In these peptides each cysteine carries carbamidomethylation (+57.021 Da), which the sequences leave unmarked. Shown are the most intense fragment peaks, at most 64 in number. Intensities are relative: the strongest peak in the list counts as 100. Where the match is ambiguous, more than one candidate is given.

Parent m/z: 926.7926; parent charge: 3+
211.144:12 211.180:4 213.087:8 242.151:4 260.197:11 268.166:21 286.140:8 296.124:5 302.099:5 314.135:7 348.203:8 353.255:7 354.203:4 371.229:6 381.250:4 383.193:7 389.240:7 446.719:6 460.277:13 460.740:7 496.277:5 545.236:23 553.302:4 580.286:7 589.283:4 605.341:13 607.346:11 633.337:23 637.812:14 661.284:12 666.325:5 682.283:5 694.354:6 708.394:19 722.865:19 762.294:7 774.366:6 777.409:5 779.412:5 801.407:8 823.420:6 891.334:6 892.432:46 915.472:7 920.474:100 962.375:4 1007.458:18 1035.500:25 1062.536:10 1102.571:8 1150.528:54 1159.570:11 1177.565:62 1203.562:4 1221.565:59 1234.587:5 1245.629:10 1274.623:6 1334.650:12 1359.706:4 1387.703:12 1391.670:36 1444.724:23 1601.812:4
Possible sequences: {"GLDPLHPGGAFDPLGLADDPDTFAELK": "99%"}
Modified residues: none
Monoisotopic mass: 2777.3548 Da
Mass error: +0.4 ppm
Matched intensity: 82%
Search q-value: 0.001
Neutral mass: 2777.356 Da
Residues the ladder does not order: G1-D3, P7-A10, L26-K27
Matched peaks:
  260.197 y2 +LK
  389.240 y3 +E
  460.277 y4 +A
  607.346 y5 +F
  708.394 y6 +T
  823.420 y7 +D
  920.474 y8 +P
  460.740 y8++
  1035.500 y9 +D
  1150.528 y10 +D
  1221.565 y11 +A
  1334.650 y12 +L
  1391.670 y13 +G
  1601.812 y15 +PL
  801.407 y15++
  286.140 b3 +GLD
  383.193 b4 +P
  496.277 b5 +L
  633.337 b6 +H
  915.472 b10
  1062.536 b11 +F
  1177.565 b12 +D
  589.283 b12++
  1274.623 b13 +P
  637.812 b13++
  1387.703 b14 +L
  694.354 b14++
  1444.724 b15 +G
  722.865 b15++
  779.412 b16++ +L
  371.229 y3-H2O
  1203.562 y11-H2O
  580.286 b12-H2O++
  605.341 a6
  1359.706 a14
  211.144 internal PL
  213.087 internal DP
  242.151 internal GLA
  268.166 internal PLG
  296.124 internal PDT-H2O
  302.099 internal ADD
  314.135 internal PDT
  348.203 internal PLH
  381.250 internal PLGL
  545.236 internal PGGAFD
  661.284 internal PDTFAE

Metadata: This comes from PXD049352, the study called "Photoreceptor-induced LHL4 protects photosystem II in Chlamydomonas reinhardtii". Sampled organism(s): Chlamydomonas reinhardtii. The study examines how the LHC-like protein LHL4, induced by UV-B and blue light photoreceptor signalling in Chlamydomonas reinhardtii, protects photosystem II under light stress. Crosslinking mass spectrometry was applied to LHL4-containing blue native gel bands from thylakoids to map its interaction with monomeric photosystem II core complexes. Proteins were digested with trypsin. Spectra were acquired on Orbitrap Exploris 480.